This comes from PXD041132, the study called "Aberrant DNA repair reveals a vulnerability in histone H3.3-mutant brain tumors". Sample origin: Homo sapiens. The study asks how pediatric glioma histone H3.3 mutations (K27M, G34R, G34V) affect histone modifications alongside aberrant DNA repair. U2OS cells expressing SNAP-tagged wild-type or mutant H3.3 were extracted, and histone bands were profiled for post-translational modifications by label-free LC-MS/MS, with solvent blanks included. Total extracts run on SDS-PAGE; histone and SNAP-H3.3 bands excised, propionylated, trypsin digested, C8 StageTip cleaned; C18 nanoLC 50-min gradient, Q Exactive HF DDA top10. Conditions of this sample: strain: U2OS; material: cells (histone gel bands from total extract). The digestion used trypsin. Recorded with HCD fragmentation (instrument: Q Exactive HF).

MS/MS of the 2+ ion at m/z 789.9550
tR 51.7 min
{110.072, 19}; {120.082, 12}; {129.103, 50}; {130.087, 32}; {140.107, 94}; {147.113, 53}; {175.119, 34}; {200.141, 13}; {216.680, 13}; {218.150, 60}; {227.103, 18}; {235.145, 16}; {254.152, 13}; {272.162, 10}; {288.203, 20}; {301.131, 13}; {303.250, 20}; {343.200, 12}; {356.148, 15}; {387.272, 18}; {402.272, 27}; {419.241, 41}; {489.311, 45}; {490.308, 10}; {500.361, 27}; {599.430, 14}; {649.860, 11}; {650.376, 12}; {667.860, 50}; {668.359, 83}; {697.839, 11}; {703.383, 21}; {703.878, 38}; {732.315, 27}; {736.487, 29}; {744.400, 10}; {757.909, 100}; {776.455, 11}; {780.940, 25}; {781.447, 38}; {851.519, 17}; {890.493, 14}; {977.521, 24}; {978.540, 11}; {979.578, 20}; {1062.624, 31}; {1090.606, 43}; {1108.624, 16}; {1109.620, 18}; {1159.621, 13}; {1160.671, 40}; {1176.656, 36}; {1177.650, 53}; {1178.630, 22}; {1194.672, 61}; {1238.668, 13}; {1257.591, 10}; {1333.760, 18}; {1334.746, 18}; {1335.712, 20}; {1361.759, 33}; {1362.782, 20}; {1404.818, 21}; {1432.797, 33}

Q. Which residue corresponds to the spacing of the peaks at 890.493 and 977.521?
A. The two peaks differ by 87.028; this matches serine (S), residue mass 87.032.

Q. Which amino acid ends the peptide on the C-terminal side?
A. K, lysine.

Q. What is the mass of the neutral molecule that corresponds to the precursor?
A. Computed: 1577.895 Da. Method: (m/z − 1.00728) × 2.

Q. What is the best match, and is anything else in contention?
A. YVRPFLNSISK[Propionyl]AK
Match probability: 0.90
Lower-ranked matches: none close

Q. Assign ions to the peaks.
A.
120.082  immonium F
129.103  y1-H2O
130.087  y1-NH3
147.113  y1
200.141  y2-H2O
218.150  y2
235.145  a2
343.200  int SK[Propionyl]A
402.272  y3
419.241  b3
650.376  y11-NH3²⁺
776.455  b6
781.447  prec-NH3²⁺
890.493  b7
977.521  b8
1090.606  b9
1159.621  b10-H2O
1160.671  y10
1177.650  b10
1333.760  a11
1361.759  b11
1432.797  b12

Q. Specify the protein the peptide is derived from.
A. 26S proteasome non-ATPase regulatory subunit 11 (PSMD11, O00231), residues 72 to 84.

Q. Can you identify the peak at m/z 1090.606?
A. mz=1090.606; ion=b9; description=the first 9 residues (YVRPFLNSI), charge 1+

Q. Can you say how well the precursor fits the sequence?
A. theoretical_mz=789.9538; error=+1.6 ppm.